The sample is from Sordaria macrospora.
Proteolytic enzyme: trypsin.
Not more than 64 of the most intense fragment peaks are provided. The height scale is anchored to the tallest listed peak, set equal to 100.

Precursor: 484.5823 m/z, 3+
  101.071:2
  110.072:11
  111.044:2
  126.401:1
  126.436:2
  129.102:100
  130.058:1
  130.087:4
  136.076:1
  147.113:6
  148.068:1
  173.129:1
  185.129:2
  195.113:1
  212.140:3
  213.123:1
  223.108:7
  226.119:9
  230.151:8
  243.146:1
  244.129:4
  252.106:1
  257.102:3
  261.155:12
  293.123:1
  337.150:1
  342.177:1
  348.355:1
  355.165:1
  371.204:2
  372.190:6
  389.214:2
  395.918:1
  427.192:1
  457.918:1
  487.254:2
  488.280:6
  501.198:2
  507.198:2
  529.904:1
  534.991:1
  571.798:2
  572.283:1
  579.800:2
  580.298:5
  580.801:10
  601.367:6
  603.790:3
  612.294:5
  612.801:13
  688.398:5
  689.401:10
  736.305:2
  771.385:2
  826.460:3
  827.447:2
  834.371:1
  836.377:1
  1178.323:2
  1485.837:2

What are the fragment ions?
129.102 = y(1)-H2O; 261.155 = y(2); 110.072 = imm(H); 230.151 = b(2); 488.280 = y(4); 147.113 = y(1); 601.367 = y(5); 372.190 = y(3)-NH3; 688.398 = y(6); 130.087 = y(1)-NH3; 244.129 = y(2)-NH3; 212.140 = b(2)-H2O; 389.214 = y(3); 371.204 = y(3)-H2O; 101.071 = imm(Q); 136.076 = imm(Y); 243.146 = y(2)-H2O; 195.113 = y(3)^2; 213.123 = b(2)-NH3; 342.177 = int VQN

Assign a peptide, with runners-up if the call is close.
TKSYM[+15.9949]HSIVQNK, 99%